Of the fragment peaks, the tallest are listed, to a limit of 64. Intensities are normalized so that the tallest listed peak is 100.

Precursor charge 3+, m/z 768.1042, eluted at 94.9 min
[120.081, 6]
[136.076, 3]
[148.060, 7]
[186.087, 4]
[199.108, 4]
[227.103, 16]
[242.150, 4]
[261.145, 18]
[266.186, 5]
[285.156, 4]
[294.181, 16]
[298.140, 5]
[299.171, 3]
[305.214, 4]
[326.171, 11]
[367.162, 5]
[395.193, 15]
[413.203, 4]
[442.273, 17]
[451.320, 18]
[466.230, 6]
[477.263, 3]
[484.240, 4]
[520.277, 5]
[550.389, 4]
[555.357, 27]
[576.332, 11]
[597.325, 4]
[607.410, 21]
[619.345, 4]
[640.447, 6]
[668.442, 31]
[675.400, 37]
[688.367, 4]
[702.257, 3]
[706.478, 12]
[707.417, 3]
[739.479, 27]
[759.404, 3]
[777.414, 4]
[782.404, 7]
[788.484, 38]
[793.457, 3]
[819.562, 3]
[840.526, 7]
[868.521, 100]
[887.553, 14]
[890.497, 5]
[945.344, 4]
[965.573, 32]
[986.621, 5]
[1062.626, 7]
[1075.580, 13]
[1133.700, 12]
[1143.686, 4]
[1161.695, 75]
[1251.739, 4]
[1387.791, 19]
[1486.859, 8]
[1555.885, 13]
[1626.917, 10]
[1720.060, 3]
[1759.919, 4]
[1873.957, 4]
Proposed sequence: (+304.21)-HLIAEPPVPEVSALQGVLE
Match probability: 0.99
Modified residues: a TMTpro tag on the N-terminus
Chemical formula: C99[13C]7H173N23[15N]2O31
Calculated mass: 2301.2905 Da
Precursor mass error: +0.1 ppm
Explained intensity: 67%
Protein: Bardet-Biedl syndrome 9 (Bbs9, A0A1B0GWY0)
Organism: Rattus norvegicus
Precursor neutral mass: 2301.291 Da
Residues the ladder does not order: P9-E10, S12-V17
Ion assignments: 148.060 -> y(1), 186.087 -> internal QG, 199.108 -> internal EP-CO, 227.103 -> internal EP, 242.150 -> internal LQ, 261.145 -> y(2), 285.156 -> internal QGV, 294.181 -> internal PPV, 298.140 -> internal AEP, 299.171 -> internal LQG, 305.214 -> cleaved tag, 326.171 -> internal VPE, 395.193 -> internal AEPP, 413.203 -> internal PEVS, 442.273 -> b(1), 484.240 -> internal PEVSA, 520.277 -> internal PPVPE, 555.357 -> b(2), 597.325 -> internal PEVSAL, 619.345 -> internal PPVPEV, 640.447 -> a(3), 668.442 -> b(3), 739.479 -> b(4), 840.526 -> a(5), 868.521 -> b(5), 965.573 -> b(6), 1062.626 -> b(7), 1133.700 -> a(8), 1143.686 -> b(8)-H2O, 1161.695 -> b(8), 1387.791 -> b(10), 1486.859 -> b(11), 1555.885 -> b(12)-H2O, 1626.917 -> b(13)-H2O

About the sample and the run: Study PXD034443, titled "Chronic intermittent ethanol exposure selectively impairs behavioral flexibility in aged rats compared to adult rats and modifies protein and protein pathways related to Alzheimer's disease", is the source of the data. The sample material stems from Rattus norvegicus. Experimental condition: material: hippocampus; time: aged (70 weeks old at start); tmt mix: ethanol gavage and water gavage rats; fraction: 22. The protease used was trypsin. For these measurements the instrument was Q Exactive HF.